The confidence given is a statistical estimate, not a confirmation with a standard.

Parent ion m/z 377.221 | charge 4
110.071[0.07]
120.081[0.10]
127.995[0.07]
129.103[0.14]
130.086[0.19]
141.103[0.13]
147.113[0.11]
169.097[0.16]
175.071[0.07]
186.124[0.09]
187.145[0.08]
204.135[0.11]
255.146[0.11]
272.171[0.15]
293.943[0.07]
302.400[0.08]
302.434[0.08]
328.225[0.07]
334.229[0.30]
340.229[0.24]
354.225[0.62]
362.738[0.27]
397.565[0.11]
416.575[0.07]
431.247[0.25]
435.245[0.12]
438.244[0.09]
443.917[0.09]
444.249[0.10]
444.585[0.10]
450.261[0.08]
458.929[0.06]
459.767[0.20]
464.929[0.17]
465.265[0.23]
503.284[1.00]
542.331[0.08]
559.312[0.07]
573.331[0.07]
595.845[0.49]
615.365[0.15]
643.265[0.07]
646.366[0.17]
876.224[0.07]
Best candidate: LTTK(cam)SFRPFVPR
Chance of being right: 90%
Mods: carbamidomethylation on K4 | Molecular formula: C70H112N20O17 | Monoisotopic mass: 1504.8514 Da | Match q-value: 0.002 | From protein: Lipopolysaccharide-binding protein (LBP, P18428) | Organism: Homo sapiens | Observed mass: 1504.855 Da | Order not fixed by the main ion series: F6-R7, P8-F9
Identified fragments: 120.08 [imm F]; 186.12 [y3^2]; 187.15 [a2]; 255.15 [y2-NH3]; 272.17 [y2]; 397.57 [y9^3]; 431.25 [y10^3]; 444.59 [b11^3]; 459.77 [y7^2]; 464.93 [y11^3]; 465.27 [y11^3 iso1]; 503.28 [y8^2]; 559.31 [b9-H2O^2]; 595.85 [y9^2]; 615.37 [y5]; 646.37 [y10^2]

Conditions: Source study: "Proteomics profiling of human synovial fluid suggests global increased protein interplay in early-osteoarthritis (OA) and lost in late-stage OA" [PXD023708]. Source species: Homo sapiens. The peptides come from proteins digested with trypsin. How were the spectra acquired? On Q Exactive HF-X, using HCD.